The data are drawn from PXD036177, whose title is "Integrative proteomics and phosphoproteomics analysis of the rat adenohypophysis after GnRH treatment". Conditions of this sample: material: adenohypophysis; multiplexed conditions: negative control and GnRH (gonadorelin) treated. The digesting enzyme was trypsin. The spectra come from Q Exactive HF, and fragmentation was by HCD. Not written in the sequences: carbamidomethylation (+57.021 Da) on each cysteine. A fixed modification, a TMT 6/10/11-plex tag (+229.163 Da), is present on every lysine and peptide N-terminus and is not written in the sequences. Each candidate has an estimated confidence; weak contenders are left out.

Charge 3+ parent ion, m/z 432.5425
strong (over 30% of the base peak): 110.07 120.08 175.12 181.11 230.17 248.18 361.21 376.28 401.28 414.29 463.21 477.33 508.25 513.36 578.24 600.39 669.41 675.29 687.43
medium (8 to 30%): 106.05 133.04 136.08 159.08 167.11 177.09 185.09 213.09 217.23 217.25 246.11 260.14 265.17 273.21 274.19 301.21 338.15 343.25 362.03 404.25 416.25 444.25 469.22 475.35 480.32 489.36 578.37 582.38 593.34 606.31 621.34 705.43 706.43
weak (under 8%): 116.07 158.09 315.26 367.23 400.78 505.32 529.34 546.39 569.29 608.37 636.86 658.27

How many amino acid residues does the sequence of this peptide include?
The peptide has 8 residues.

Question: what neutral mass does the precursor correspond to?
1294.606 Da. Working: subtract the proton mass 1.00728 from the m/z, then multiply by 3.

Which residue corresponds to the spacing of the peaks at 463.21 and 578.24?
The two peaks differ by 115.03; this matches aspartate (D), residue mass 115.03.

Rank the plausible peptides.
MM[+15.9949]IPDCQR
Confidence: 99%

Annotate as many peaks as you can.
133.04 C(cam) immonium | 158.09 y1-NH3 | 175.12 y1 | 230.17 cleaved tag | 338.15 y5++ | 361.21 b1 | 444.25 b2-CH4SO | 463.21 y3 | 508.25 b2 | 578.24 y4 | 593.34 a3 | 621.34 b3 | 675.29 y5

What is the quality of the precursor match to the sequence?
The computed m/z is 432.5418; the error is therefore +1.7 ppm.

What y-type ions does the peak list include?
y1, y3, y4 and y5.

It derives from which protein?
Tubulin-specific chaperone A (Tbca, Q6PEC1), residues 62 to 69; number of other genes with the same peptide: 1.

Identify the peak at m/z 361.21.
The signal at m/z 361.21 is annotated b1: the first residue (M), charge 1+.